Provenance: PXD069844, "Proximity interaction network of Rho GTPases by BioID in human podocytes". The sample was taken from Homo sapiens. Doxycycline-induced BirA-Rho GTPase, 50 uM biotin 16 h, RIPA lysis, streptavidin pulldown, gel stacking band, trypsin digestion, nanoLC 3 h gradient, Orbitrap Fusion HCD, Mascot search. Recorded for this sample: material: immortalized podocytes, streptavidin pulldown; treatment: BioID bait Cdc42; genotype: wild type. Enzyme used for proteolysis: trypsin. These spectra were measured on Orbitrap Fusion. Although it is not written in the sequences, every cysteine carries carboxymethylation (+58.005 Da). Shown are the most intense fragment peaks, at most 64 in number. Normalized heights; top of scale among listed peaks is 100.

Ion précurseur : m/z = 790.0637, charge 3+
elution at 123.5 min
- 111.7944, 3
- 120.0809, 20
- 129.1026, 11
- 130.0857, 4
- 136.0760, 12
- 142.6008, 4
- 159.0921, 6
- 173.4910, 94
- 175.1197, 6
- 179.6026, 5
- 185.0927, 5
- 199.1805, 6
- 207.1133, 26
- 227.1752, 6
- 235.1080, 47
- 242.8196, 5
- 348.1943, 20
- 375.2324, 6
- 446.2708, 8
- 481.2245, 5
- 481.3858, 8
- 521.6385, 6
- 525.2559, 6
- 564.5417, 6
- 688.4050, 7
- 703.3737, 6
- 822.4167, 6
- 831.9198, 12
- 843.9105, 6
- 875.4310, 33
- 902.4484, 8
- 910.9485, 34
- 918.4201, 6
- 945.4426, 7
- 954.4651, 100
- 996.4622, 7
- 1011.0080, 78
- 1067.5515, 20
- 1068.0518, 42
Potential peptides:
1. SFILSASSATERDEWLEAISR (prob. 99%)
Calculated monoisotopic mass: 2367.1707 Da | Precursor mass error: -0.6 ppm | Protein match: FYVE, RhoGEF and PH domain-containing protein 6 (FGD6, Q6ZV73) | Position in protein: 1160-1180 | Species: Homo sapiens | Observed mass: 2367.169 Da
Peak annotations: 120.0809: imm F, 159.0921: imm W, 175.1197: y1, 199.1805: internal IL-CO, 207.1133: a2, 227.1752: internal IL, 235.1080: b2, 348.1943: b3, 446.2708: y4, 688.4050: y6, 831.9198: y14^2, 875.4310: y15^2, 910.9485: y16^2, 954.4651: y17^2, 1011.0080: y18^2, 1067.5515: y19^2, 1068.0518: y19^2 isotope